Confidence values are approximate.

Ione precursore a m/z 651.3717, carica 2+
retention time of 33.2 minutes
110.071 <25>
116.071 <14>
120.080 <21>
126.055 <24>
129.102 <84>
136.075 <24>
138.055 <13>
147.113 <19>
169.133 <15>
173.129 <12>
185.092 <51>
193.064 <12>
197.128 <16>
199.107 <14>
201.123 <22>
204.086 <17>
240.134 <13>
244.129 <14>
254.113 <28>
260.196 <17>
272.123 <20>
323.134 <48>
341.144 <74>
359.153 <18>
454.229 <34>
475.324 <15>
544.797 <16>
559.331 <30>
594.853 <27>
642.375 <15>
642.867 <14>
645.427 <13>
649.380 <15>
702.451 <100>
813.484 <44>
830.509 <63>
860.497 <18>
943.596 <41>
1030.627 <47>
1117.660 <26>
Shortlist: {"(+42.01)-AASSLQGGLSKLK": 0.99}
Mass error: -4.8 ppm
Matched intensity: 73%
Measured neutral mass: 1300.729 Da
Peak annotations:
y1-H2O	129.102
y1	147.113
int SL-CO	173.129
b2	185.092
int SL	201.123
a3	244.129
b3-H2O	254.113
y2	260.196
b3	272.123
b4-H2O	341.144
b4	359.153
b5-H2O	454.229
y4	475.324
y11²⁺	559.331
y12²⁺	594.853
prec-H2O²⁺	642.375
prec-NH3²⁺	642.867
y6	645.427
y7	702.451
y8-NH3	813.484
y8	830.509
y9	943.596
y10	1030.627
y11	1117.660

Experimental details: Organism of origin: Diaphorina citri. Enzyme field: none; sample not digested. MS instrument: Orbitrap Fusion Lumos.